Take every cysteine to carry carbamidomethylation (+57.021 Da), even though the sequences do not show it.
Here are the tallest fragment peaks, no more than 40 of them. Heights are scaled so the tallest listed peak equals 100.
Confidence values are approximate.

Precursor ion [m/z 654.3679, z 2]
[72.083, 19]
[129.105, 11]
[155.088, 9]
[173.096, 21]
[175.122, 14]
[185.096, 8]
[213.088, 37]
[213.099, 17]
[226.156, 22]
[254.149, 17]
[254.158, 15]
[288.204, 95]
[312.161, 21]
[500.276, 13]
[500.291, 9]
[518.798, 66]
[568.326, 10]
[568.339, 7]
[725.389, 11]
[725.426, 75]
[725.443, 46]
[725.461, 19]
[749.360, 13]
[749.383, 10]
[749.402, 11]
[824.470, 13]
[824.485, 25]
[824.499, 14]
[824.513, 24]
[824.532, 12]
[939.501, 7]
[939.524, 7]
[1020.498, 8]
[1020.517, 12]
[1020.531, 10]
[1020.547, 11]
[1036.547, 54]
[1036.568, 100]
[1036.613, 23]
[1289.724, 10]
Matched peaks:
ion	m/z
y1 +R	175.122
y2 +L	288.204
y4 +PD	500.276
y6 +PK	725.426
y7 +V	824.499
y8 +D	939.524
y9 +P	1036.568
y9(2+)	518.798
y10(2+) +V	568.326
b10	1020.531
b3-18	254.149
int. PD	213.088
int. PK	226.156
V immonium	72.083
ID: ATVPDVPKPDLR, very high
PTMs: none | Molecular formula: C58H98N16O18 | Calculated mass: 1306.7245 Da | Explained intensity: 54% | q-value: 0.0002 | Order not shown by the fragments: A1-T2, P7-K8, P9-D10

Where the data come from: The sample was prepared from Streptomyces globisporus. Experimental condition: material: mycelium; setting: rhizosphere isolate of wild medicinal plants; medium: ISP-4 broth; time: 3 days growth; extract: intracellular proteins, tryptic digest. enzyme=trypsin. Analysis was carried out on TripleTOF 5600.